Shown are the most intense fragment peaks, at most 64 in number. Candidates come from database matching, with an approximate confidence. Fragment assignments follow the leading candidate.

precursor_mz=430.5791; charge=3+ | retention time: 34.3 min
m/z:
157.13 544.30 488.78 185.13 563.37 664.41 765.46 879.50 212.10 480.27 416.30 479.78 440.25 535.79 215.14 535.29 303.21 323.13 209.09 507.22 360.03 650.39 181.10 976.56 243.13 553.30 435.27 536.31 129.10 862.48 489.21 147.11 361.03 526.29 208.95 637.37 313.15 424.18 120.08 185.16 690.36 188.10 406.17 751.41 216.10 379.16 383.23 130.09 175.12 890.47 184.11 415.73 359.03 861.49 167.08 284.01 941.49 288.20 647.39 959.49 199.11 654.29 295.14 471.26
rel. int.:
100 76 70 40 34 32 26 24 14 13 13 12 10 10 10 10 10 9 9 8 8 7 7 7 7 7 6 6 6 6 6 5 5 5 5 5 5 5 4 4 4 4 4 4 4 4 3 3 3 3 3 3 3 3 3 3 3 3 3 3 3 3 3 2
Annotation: 147.11 is y1, 303.21 is y2, 416.30 is y3, 563.37 is y4, 664.41 is y5, 765.46 is y6, 383.23 is y6++, 879.50 is y7, 440.25 is y7++, 976.56 is y8, 488.78 is y8++, 553.30 is y9++, 185.13 is b2, 129.10 is y1-H2O, 130.09 is y1-NH3, 861.49 is y7-H2O, 862.48 is y7-NH3, 479.78 is y8-H2O++, 480.27 is y8-NH3++, 544.30 is y9-H2O++, 157.13 is a2, 184.11 is internal PN-CO, 188.10 is internal NT-CO, 212.10 is internal PN, 215.14 is internal LE-CO, 216.10 is internal NT, 243.13 is internal LE, 295.14 is internal PNT-H2O, 313.15 is internal PNT, 120.08 is imm F
Best candidate: ALEPNTTFLRK
P(correct): 99%
Modified residues: none
Molecular formula: C58H96N16O17
Calculated mass: 1288.7139 Da
Error: +1.2 ppm
Matched intensity: 77%
Bond coverage: 9 of 10
Species: Homo sapiens
Precursor neutral mass: 1288.715 Da
Residues whose order the peaks leave open: A1-L2

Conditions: The sample material stems from Homo sapiens. Note that fragmentation was by HCD.